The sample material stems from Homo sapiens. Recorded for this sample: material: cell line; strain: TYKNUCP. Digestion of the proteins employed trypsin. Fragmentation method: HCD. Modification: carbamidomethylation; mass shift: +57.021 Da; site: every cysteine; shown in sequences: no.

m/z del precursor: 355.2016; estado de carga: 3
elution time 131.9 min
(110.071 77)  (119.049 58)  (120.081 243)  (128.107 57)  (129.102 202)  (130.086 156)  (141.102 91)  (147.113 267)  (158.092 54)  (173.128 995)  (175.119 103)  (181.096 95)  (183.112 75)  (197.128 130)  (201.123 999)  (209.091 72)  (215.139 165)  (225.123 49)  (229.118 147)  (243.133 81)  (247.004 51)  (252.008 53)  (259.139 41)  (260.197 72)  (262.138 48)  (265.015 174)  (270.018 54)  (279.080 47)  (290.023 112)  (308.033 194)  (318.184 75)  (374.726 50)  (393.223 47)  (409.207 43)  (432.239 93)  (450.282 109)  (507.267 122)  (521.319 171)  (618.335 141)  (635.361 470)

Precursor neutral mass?
The neutral mass is 1062.583 Da, from (m/z − 1.00728) × 3.

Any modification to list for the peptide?
No modifications to list.

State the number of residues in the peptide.
Length: 9 residues.

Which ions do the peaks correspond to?
y1 +K = 147.113, y3 +FR = 450.282, y4 +A = 521.319, y5 +N = 635.361, y5++ = 318.184, y6++ +I = 374.726, y7++ +D = 432.239, b2 +SL = 201.123, y1-H2O = 129.102, y1-NH3 = 130.086, y5-NH3 = 618.335, b2-H2O = 183.112, a2 = 173.128, int. LD = 229.118, immonium F = 120.081

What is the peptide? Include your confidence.
SLDINAFRK
Estimated probability: 99%
Competing matches: nothing close